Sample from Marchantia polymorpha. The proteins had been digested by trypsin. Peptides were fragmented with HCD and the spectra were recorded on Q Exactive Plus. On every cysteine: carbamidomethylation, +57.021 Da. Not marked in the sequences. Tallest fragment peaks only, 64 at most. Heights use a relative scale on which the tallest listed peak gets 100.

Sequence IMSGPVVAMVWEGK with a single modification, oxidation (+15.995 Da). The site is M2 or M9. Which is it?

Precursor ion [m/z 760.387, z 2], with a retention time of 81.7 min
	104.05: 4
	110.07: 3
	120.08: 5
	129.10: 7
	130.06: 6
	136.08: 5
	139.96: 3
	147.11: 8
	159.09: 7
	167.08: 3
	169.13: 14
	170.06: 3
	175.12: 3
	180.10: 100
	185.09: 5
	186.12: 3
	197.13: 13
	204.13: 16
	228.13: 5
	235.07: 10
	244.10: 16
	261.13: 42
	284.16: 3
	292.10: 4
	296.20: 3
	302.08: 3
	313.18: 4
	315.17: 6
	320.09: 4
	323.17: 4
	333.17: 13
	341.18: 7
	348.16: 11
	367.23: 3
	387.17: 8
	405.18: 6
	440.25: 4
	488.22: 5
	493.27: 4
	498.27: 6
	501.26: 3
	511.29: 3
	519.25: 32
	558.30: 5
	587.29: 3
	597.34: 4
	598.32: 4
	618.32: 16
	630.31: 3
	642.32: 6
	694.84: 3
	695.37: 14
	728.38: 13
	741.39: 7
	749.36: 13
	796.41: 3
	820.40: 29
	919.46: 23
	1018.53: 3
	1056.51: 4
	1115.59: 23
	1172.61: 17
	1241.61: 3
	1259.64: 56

Assigned site M2: IM(ox)SGPVVAMVWEGK. Ion evidence (b2 at 261.13, y7 at 820.40 and y12 at 1259.64) fits M2, not M9.

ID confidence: confident
Ion assignments: imm(M) = 104.05 | y1-H2O = 129.10 | y1 = 147.11 | imm(W) = 159.09 | y2-H2O = 186.12 | b2-CH4SO = 197.13 | y2 = 204.13 | internal M(ox)S = 235.07 | b2 = 261.13 | b3-CH4SO = 284.16 | internal M(ox)SG = 292.10 | internal PVV = 296.20 | y3-H2O = 315.17 | y3 = 333.17 | b4-CH4SO = 341.18 | b3 = 348.16 | internal PVVA = 367.23 | b4-H2O = 387.17 | b4 = 405.18 | internal PVVAM = 498.27 | y9-NH3 2+ = 501.26 | y4 = 519.25 | y10 2+ = 558.30 | internal PVVAMV = 597.34 | y5 = 618.32 | y13-H2O 2+ = 694.84 | precursor-CH4SO 2+ = 728.38 | y6 = 749.36 | y7 = 820.40 | y8 = 919.46 | y9 = 1018.53 | y10 = 1115.59 | y11 = 1172.61 | y12 = 1259.64